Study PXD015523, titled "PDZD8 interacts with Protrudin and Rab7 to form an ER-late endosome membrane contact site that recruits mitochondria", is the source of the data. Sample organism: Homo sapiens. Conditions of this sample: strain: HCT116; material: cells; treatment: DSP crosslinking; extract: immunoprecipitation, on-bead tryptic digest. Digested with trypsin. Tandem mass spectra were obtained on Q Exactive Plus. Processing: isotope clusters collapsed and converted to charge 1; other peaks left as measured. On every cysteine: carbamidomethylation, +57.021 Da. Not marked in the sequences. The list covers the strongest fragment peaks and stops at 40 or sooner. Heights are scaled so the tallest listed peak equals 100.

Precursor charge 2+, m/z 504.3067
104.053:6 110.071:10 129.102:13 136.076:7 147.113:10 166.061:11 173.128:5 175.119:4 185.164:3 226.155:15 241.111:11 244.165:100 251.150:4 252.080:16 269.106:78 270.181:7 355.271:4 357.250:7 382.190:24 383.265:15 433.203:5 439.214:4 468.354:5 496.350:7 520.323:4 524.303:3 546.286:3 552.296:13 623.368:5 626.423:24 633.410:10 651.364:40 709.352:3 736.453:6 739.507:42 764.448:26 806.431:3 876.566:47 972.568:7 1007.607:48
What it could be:
  MHLGLVIPK | 0.99
Elemental formula: C47H82N12O10S
Precursor mass error: -0.9 ppm
Intensity explained: 85%
Organism: Homo sapiens
Precursor neutral mass: 1006.599 Da
Order not fixed by the main ion series: none
Identified fragments: 104.053 [imm(M)], 110.071 [imm(H)], 129.102 [y1-H2O], 147.113 [y1], 226.155 [y2-H2O], 241.111 [a2], 244.165 [y2], 251.150 [int HL], 269.106 [b2], 270.181 [int GLV], 357.250 [y3], 382.190 [b3], 383.265 [int LGLV], 439.214 [b4], 524.303 [a5], 552.296 [b5], 623.368 [a6], 626.423 [y6], 651.364 [b6], 736.453 [a7], 739.507 [y7], 764.448 [b7], 876.566 [y8], 1007.607 [prec]